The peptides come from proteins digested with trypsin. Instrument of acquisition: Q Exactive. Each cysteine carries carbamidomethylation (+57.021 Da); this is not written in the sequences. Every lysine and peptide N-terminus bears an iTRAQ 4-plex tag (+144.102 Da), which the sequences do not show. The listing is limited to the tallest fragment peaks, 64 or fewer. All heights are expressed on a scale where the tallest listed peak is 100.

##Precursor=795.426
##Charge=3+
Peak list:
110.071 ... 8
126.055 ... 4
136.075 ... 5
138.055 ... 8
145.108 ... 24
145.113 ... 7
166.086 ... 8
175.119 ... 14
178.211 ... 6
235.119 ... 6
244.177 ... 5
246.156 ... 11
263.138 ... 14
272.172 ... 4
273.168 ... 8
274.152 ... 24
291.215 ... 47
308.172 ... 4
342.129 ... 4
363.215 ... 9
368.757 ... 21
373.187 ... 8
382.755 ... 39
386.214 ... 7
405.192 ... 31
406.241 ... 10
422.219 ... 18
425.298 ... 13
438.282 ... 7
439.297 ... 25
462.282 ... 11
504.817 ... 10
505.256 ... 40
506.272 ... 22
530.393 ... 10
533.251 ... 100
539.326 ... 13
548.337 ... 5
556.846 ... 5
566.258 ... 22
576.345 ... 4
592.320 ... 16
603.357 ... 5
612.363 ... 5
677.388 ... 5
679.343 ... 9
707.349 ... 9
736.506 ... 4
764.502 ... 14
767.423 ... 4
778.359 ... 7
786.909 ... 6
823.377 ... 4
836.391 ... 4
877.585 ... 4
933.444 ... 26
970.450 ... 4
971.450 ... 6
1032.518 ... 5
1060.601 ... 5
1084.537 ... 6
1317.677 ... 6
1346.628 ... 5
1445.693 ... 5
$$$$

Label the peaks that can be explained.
{"y1+": 291.215, "b4++": 382.755, "y6+": 933.444, "b5++": 439.297, "tag ion": 145.108, "y3+": 592.320, "b4+": 764.502, "b7-H2O++": 539.326, "b6++": 504.817, "b2+": 530.393, "y2+": 406.241, "y4+": 707.349, "H immonium": 110.071, "b8++": 612.363, "y7+": 1032.518, "b8-H2O++": 603.357, "b7++": 548.337, "b5+": 877.585, "internal-PED": 342.129, "y5+": 836.391, "a4+": 736.506}

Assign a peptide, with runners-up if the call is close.
IKPHLMSQEVPEDWDK (prob. 0.99)

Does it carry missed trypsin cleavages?
Missed cleavages: none.

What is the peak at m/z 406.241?
m/z: 406.241 | Ion: y2+ | Description: the last 2 residues (DK), charge 1+